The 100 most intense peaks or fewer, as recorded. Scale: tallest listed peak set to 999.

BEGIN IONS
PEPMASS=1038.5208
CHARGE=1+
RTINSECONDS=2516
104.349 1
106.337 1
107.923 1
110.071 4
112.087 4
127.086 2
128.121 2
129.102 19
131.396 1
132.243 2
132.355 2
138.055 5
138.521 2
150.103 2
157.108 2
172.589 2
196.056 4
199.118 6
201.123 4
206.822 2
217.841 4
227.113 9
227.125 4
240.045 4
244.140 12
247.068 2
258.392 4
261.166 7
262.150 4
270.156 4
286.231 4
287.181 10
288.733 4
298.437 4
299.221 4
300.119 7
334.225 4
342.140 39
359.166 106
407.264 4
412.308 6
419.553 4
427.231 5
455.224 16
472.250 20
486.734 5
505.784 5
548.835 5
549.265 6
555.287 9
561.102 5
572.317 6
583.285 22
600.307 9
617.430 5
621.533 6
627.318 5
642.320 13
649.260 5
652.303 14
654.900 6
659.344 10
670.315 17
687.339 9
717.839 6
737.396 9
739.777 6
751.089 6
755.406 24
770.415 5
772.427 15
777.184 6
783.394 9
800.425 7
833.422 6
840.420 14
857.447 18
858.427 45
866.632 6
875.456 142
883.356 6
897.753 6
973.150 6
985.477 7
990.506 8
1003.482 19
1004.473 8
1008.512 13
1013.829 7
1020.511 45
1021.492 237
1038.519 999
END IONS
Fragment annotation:
  112.087 imm. R-NH3
  201.123 int. SL
  244.140 b2
  359.166 b3
  455.224 b4-NH3
  472.250 b4
  549.265 y5-H2O
  572.317 a5
  583.285 b5-NH3
  600.307 b5
  659.344 a6
  670.315 b6-NH3
  687.339 b6
  772.427 a7
  783.394 b7-NH3
  800.425 b7
  840.420 b8-NH3
  857.447 b8
  1020.511 p-H2O
  1021.492 p-NH3
  1038.519 p
First choice: RSDLQSLGY [99%]
Precursor error: -0.6 ppm
Matched intensity: 72%
Bonds covered: 7 of 8
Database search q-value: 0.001
Species: Homo sapiens
Neutral mass: 1037.514 Da
Order taken from the database: R1-S2

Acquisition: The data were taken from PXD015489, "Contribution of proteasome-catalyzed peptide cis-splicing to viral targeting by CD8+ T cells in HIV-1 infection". The sample was prepared from Homo sapiens. Sample conditions: strain: C8166; material: T cell line cells; treatment: uninfected; extract: HLA class I-bound peptides (W6/32 immunoprecipitation). Protease digestion: not performed. Instrument for these spectra: Orbitrap Fusion Lumos.